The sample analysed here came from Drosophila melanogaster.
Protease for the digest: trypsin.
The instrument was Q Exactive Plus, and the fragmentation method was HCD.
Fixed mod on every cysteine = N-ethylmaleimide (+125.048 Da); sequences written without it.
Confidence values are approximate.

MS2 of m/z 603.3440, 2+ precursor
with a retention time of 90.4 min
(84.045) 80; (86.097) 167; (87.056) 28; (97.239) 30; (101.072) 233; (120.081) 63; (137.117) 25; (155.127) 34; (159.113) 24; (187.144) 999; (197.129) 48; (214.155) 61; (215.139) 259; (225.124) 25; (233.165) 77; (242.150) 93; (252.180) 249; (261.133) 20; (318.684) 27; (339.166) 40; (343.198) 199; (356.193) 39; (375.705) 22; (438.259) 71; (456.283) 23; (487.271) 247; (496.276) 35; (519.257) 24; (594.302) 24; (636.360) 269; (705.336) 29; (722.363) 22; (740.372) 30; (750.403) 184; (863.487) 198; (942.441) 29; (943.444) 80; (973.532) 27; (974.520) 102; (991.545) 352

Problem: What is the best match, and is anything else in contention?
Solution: TIQLNPTWPK[+8.0142]
Probability correct: 99%

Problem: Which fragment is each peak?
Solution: y1 +K[+8.0142] (155.127), y2 +P (252.180), y3 +W (438.259), y5 +PT (636.360), y5^2+ (318.684), y6 +N (750.403), y6^2+ (375.705), y7 +L (863.487), y8 +Q (991.545), y8^2+ (496.276), b2 +TI (215.139), b3 +Q (343.198), b4 +L (456.283), y1-H2O (137.117), y8-H2O (973.532), y8-NH3 (974.520), y8-H2O^2+ (487.271), b2-H2O (197.129), a2 (187.144), int(IQ-CO) (214.155), int(IQ) (242.150), int(QLN) (356.193), immonium Q-NH3 (84.045), immonium L/I (86.097), immonium N (87.056), immonium Q (101.072)

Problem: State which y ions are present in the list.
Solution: y1, y2, y3, y5, y6, y7 and y8.

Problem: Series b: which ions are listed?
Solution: b2, b3 and b4.